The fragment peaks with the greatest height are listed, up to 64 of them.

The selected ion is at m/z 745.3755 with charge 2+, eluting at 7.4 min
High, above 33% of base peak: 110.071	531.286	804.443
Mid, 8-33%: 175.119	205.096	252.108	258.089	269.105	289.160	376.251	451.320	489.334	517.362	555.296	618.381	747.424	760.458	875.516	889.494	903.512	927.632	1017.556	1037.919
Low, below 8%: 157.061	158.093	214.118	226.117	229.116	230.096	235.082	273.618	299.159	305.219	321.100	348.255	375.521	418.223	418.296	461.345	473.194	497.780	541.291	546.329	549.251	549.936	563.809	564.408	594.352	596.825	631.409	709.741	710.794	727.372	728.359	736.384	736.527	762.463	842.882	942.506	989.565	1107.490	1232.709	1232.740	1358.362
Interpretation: [TMTpro]-AIEEGVNHMW (confidence 99%)
Chemical formula: C60[13C]7H101N15[15N]2O19S
Monoisotopic mass: 1488.7356 Da
Error: +0.6 ppm
Backbone bonds with an ion: 8 of 9
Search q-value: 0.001
Measured neutral mass: 1488.736 Da
Order not fixed by the main ion series: H8-M9
Matched peaks:
  205.10 y1
  473.19 y3
  376.25 b1
  489.33 b2
  618.38 b3
  747.42 b4
  804.44 b5
  903.51 b6
  1017.56 b7
  348.26 a1
  461.35 a2
  875.52 a6
  989.57 a7
  736.38 p-H2O^2
  214.12 int(VN)
  252.11 int(NH)
  269.11 int(HM)
  110.07 imm H

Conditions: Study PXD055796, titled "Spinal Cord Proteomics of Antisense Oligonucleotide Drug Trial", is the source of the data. Biological source: Homo sapiens. Sample details: run type: fraction series; material: spinal cord tissue; extract: high-pH reversed-phase peptide fraction; fraction: 56. For digestion, trypsin was used. Instrument: Orbitrap Astral; fragmentation: HCD.